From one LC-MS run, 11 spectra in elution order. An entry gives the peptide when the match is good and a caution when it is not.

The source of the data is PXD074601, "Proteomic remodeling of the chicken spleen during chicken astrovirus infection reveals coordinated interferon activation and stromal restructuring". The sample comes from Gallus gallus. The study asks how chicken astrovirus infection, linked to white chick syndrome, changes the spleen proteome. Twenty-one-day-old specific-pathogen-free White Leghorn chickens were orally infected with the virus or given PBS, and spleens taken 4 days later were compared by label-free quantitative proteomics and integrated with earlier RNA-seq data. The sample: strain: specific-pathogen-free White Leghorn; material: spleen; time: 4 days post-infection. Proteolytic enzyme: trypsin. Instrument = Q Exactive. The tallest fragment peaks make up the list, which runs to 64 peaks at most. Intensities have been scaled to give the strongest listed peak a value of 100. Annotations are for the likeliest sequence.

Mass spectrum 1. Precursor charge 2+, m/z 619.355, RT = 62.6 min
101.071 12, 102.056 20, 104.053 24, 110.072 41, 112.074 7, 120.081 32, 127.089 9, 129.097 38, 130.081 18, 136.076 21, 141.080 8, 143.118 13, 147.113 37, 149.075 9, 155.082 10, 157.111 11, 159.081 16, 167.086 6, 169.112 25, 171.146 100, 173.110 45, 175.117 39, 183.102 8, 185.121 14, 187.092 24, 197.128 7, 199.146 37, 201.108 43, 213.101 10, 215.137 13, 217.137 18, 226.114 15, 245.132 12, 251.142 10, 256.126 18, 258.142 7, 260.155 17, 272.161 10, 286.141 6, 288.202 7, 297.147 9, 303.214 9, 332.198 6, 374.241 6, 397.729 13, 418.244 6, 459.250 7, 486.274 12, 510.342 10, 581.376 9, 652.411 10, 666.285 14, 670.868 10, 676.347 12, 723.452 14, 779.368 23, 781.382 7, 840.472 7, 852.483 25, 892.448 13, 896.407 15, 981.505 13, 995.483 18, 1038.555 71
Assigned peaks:
y1 +K 147.113
y4 +HIL 510.342
y5 +A 581.376
y6 +A 652.411
y7 +A 723.452
y8 +E 852.483
y10 +GE 1038.555
b2 +VV 199.146
y8-NH3^2 418.244
VGE internal 286.141
imm(E) 102.056
imm(H) 110.072
Top hit: VVGEEAAAHILK at M+1 (99%)

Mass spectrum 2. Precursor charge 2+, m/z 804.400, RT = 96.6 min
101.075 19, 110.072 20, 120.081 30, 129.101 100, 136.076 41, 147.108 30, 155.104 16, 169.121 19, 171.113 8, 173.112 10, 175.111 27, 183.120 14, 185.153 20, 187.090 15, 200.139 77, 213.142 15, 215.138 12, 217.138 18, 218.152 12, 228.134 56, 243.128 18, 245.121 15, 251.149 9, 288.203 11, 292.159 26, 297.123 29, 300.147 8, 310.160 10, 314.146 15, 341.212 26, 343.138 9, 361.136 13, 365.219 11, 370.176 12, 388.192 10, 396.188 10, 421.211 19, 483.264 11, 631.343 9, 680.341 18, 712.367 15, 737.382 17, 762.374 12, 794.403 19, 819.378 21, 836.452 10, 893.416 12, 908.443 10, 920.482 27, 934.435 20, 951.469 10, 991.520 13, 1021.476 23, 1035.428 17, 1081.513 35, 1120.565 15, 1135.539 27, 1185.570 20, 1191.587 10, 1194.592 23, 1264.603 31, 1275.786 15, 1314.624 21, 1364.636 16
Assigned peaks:
y2 +AK 218.152
y3 +F 365.219
y7 737.382
y8 +V 836.452
y9 +D 951.469
y11 +SF 1185.570
y12 +E 1314.624
b3 +YKE 421.211
y1-H2O 129.101
y2-H2O 200.139
y9-NH3 934.435
y10-NH3 1081.513
precursor-H2O^2 794.403
imm(F) 120.081
imm(Y) 136.076
Top hit: YKESFDVGSDIFAK at M+2 (99%)

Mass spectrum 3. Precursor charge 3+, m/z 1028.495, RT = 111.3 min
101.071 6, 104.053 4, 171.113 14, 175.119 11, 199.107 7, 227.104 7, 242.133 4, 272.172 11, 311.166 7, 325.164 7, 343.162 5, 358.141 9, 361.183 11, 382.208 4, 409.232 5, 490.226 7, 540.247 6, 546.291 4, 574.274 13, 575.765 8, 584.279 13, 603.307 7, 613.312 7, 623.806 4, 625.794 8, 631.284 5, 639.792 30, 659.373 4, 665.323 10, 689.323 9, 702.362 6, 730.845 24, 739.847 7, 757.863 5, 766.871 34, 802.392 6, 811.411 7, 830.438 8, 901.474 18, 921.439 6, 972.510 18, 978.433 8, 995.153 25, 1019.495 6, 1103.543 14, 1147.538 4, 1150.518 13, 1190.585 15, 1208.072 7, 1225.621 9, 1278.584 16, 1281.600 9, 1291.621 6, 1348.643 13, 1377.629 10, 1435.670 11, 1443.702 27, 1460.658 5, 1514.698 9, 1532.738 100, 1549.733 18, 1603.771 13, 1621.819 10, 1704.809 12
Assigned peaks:
y1 +R 175.119
y3 +GE 361.183
y4 +E 490.226
y5 +L 603.307
y7 +QV 830.438
y8 +A 901.474
y9 +A 972.510
y10 +M 1103.543
y11 +S 1190.585
y12 +T 1291.621
y13 +G 1348.643
y14 +S 1435.670
y15 +P 1532.738
y15^2 766.871
y16 +A 1603.771
y16^2 802.392
y17 +T 1704.809
b3 +MPE 358.141
b9 978.433
b10^2 +T 540.247
b11 +A 1150.518
b11^2 575.765
b12 +Q 1278.584
b12^2 639.792
b13 +V 1377.629
b13^2 689.323
b14^2 +T 739.847
b15 +A 1549.733
y15-H2O 1514.698
y15-H2O^2 757.863
b12-NH3^2 631.284
b14-H2O 1460.658
b14-H2O^2 730.845
PT-CO internal 171.113
PT internal 199.107
PE internal 227.104
PSGT internal 343.162
imm(Q) 101.071
imm(M) 104.053
Top hit: MPEPTAHDVTAQVTAPSGTSMAAQVLEGER at M+2 (99%)

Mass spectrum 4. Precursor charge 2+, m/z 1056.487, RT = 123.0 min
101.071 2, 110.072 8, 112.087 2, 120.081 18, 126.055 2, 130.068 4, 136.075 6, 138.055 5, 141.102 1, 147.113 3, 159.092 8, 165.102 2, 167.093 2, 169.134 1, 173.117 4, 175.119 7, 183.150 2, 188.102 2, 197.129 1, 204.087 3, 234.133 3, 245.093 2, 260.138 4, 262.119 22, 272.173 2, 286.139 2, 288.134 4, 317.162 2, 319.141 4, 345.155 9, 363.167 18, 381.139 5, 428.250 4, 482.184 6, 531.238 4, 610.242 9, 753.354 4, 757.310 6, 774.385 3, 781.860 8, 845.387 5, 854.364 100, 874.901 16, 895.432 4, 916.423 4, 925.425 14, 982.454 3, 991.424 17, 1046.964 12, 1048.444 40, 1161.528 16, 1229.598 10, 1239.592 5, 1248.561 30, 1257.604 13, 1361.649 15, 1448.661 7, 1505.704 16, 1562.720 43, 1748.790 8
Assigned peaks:
y1 +R 175.119
y3 +GC(mmts) 381.139
y4 +T 482.184
y6 +GA 610.242
y7 +F 757.310
y8 +P 854.364
y9 +H 991.424
y10 +G 1048.444
y11 +L 1161.528
y12 +S 1248.561
y13 +L 1361.649
y14 +S 1448.661
y15 +G 1505.704
y15^2 753.354
y16 +G 1562.720
y16^2 781.860
y17 +W 1748.790
y17^2 874.901
y18^2 +T 925.425
y19^2 +N 982.454
b2 +FN 262.119
b3 +T 363.167
b12 1257.604
y18-H2O^2 916.423
b2-NH3 245.093
b3-H2O 345.155
b4-H2O 531.238
b8-H2O 845.387
b12-H2O 1239.592
a12 1229.598
precursor-H2O^2 1046.964
TW-CO internal 260.138
TW internal 288.134
imm(H) 110.072
imm(R-NH3) 112.087
imm(F) 120.081
imm(W) 159.092
Top hit: FNTWGGSLSLGHPFGATGC(mmts)R at M+1 (99%)

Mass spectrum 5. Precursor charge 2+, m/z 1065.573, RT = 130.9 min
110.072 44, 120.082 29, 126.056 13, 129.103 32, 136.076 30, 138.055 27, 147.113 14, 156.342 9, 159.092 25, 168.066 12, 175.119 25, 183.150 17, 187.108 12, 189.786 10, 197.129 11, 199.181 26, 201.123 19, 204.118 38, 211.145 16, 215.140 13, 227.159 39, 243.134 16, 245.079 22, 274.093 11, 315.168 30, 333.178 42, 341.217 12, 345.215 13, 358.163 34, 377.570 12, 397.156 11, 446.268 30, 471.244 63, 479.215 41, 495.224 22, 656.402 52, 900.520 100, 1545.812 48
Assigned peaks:
y1 +K 147.113
y3 +EG 333.178
y4 +I 446.268
y6 +PL 656.402
y8 +PF 900.520
y14 1545.812
b4 471.244
y1-H2O 129.103
y2-NH3 187.108
y3-H2O 315.168
a2 199.181
PL-CO internal 183.150
LT-H2O internal 197.129
PL internal 211.145
LT internal 215.140
EL internal 243.134
DE internal 245.079
IDE internal 358.163
imm(F) 120.082
Top hit: LIDELTDDVSKPFPLIEGK at M+1 (90%)

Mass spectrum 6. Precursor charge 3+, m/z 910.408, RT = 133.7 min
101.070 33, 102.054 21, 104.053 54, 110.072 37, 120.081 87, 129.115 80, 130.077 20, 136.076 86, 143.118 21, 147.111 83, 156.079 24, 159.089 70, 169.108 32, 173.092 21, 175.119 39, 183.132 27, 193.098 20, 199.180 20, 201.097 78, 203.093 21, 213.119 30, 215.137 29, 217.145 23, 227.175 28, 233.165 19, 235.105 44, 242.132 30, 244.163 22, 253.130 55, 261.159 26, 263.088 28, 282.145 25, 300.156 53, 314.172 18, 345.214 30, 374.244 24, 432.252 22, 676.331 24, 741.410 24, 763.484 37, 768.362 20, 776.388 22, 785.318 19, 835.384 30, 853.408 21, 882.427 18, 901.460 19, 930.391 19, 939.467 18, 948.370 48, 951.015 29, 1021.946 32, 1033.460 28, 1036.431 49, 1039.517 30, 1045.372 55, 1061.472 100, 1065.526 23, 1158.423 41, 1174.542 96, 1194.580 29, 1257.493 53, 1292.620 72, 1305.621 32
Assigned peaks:
y1 +K 147.111
y3 +WV 432.252
y5 +ED 676.331
y8 +NDM 1036.431
b7 785.318
b8 +Y 948.370
b9 +L 1061.472
b10 +L 1174.542
b11 +M 1305.621
b8-H2O 930.391
imm(Q) 101.070
imm(E) 102.054
imm(M) 104.053
imm(H) 110.072
imm(Y) 136.076
imm(W) 159.089
Top hit: MTANHETYLLMASTQNDMEDWVK at M+1 (90%)

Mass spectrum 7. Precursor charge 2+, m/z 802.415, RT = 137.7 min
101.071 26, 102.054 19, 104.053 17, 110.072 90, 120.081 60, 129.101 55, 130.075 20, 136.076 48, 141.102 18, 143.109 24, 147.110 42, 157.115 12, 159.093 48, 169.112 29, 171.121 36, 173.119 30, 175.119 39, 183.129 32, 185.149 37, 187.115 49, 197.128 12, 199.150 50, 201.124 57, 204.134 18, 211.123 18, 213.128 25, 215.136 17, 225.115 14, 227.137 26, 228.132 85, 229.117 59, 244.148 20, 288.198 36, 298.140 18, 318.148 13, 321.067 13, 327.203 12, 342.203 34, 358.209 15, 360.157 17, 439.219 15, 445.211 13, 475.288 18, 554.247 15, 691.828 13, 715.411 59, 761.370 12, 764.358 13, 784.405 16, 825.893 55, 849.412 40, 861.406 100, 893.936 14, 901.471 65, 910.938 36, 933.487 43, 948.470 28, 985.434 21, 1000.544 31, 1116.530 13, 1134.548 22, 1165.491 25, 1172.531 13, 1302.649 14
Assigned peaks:
y4 475.288
y8 933.487
b2 +LN 228.132
b3 +V 327.203
y1-H2O 129.101
b4-NH3 439.219
b5-NH3 554.247
imm(E) 102.054
Top hit: LNVEDVPC(mmts)IVTLNK at M+1 (70%) / none of these (30%)

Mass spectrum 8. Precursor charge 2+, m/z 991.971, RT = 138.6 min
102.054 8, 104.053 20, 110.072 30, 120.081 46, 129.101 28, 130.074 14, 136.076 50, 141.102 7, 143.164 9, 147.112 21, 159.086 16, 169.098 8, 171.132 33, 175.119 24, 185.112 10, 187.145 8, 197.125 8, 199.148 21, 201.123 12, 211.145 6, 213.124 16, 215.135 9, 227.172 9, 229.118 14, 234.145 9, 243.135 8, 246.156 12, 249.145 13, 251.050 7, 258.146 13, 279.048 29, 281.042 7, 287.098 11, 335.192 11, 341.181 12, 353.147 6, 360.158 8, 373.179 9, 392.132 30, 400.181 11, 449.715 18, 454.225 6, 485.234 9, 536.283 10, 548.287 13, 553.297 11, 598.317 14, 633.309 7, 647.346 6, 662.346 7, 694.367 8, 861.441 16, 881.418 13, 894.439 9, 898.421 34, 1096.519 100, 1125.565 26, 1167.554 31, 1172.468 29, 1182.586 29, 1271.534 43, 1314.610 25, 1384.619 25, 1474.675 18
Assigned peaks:
y1 +K 147.112
y2 +S 234.145
y3 +T 335.192
y6 +NNV 662.346
y8 +TM 894.439
y10 +EC(mmts) 1172.468
y11 +V 1271.534
y12 +L 1384.619
b5 485.234
b6 +L 598.317
y1-H2O 129.101
b7-NH3 694.367
imm(E) 102.054
imm(M) 104.053
Top hit: VVDGNLLVEC(mmts)TMNNVTSK at M+1 (99%)

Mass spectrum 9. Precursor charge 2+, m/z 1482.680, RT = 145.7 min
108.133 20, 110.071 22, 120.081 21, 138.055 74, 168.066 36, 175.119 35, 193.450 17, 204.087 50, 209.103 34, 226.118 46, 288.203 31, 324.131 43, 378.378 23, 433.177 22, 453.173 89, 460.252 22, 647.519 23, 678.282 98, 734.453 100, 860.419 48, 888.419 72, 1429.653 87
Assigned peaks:
y1 +R 175.119
y2 +L 288.203
y6 734.453
y13 1429.653
b2 +HA 209.103
b3 +D 324.131
b4 +E 453.173
b6 +PQ 678.282
b8 +PL 888.419
a8 860.419
PQ internal 226.118
imm(H) 110.071
Top hit: HADEPQPLPYDGVDGAMC(mmts)TADGIYLLR at M+1 (90%)

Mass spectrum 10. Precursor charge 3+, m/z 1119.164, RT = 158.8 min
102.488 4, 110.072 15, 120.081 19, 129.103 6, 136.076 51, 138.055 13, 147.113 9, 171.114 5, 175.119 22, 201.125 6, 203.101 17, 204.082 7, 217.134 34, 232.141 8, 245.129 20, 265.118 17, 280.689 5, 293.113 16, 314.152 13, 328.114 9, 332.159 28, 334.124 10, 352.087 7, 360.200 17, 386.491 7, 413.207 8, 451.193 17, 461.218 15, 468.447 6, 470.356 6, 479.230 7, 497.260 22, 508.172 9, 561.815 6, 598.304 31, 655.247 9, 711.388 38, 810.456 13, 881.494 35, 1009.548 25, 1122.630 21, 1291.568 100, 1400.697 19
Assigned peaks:
y1 +R 175.119
y2 +G 232.141
y3 +Q 360.200
y4 +H 497.260
y5 +T 598.304
y6 +L 711.388
y7 +V 810.456
y8 +A 881.494
y9 +Q 1009.548
y10 +L 1122.630
y10^2 561.815
y23^2 1291.568
b2 +YE 293.113
a2 265.118
IG internal 171.114
PF-CO internal 217.134
PF internal 245.129
PFS-H2O internal 314.152
PDD internal 328.114
PFS internal 332.159
PFSF internal 479.230
imm(H) 110.072
imm(F) 120.081
imm(Y) 136.076
Top hit: YEPFSFPDDIGSNNC(mmts)GYYDLQAVLTHQGR at M+3 (90%)

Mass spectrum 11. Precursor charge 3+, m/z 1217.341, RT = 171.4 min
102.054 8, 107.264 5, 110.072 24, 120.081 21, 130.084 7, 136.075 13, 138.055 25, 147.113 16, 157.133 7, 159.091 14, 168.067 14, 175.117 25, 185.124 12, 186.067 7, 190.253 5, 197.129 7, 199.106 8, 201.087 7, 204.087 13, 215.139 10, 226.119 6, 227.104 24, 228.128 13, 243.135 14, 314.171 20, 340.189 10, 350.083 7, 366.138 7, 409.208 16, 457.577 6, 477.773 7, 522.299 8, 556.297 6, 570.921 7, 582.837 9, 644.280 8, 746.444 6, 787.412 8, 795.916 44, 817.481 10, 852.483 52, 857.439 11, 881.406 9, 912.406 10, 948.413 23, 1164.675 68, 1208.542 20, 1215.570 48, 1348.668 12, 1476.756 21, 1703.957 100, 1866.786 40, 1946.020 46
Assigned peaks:
y1 +K 147.113
y7 746.444
y8 +A 817.481
y9^2 +H 477.773
y11 +PI 1164.675
y11^2 582.837
y16 1703.957
y16^2 852.483
b3 +IAE 314.171
b5 +LE 556.297
b8 +MGL 857.439
b14^2 795.916
b17 +IEI 1946.020
y1-NH3 130.084
b14-NH3^2 787.412
a2 157.133
TI-H2O internal 197.129
PE-CO internal 199.106
AE internal 201.087
TI internal 215.139
PE internal 227.104
EL internal 243.135
EIP internal 340.189
imm(E) 102.054
imm(H) 110.072
Top hit: IAELEMGLLHLQQNIEIPEISLPIHATITNVAK at M+1 (90%)